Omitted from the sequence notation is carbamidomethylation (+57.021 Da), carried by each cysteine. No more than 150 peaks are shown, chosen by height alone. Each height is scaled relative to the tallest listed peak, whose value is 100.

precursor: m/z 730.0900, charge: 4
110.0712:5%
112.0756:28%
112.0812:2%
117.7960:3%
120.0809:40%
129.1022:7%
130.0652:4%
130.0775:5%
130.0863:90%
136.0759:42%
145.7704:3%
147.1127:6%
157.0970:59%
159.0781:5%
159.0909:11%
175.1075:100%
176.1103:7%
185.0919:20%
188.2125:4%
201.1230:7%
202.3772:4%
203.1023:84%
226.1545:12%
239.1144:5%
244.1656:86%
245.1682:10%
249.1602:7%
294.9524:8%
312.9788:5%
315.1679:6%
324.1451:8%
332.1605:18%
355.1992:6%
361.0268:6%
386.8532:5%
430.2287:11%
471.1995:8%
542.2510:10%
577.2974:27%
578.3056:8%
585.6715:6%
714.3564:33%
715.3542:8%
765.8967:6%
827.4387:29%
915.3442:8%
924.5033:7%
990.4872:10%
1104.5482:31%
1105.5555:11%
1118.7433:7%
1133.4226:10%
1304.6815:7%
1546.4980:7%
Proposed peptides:
1. TSFAWHTEDM(ox)DLYSINYLHFGEPK (confidence 0.90)
Precursor mass error: +8.4 ppm
Share of listed intensity explained: 54%
Organism: Homo sapiens
Observed mass: 2916.331 Da
Assignments: 110.0712: H immonium, 120.0809: F immonium, 129.1022: y1-H2O, 130.0863: y1-NH3, 136.0759: Y immonium, 147.1127: y1, 159.0909: W immonium, 201.1230: internal-SI, 226.1545: y2-H2O, 239.1144: internal-HT, 244.1656: y2, 245.1682: y2 isotope, 315.1679: internal-SIN, 324.1451: internal-WH, 355.1992: y3-H2O, 430.2287: y4, 471.1995: internal-HFGE, 542.2510: internal-FAWH, 577.2974: y5, 578.3056: y5 isotope, 714.3564: y6, 715.3542: y6 isotope, 827.4387: y7, 1104.5482: y9, 1105.5555: y9 isotope

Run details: Species of origin: Homo sapiens. Enzyme: trypsin. Fragmentation method: HCD.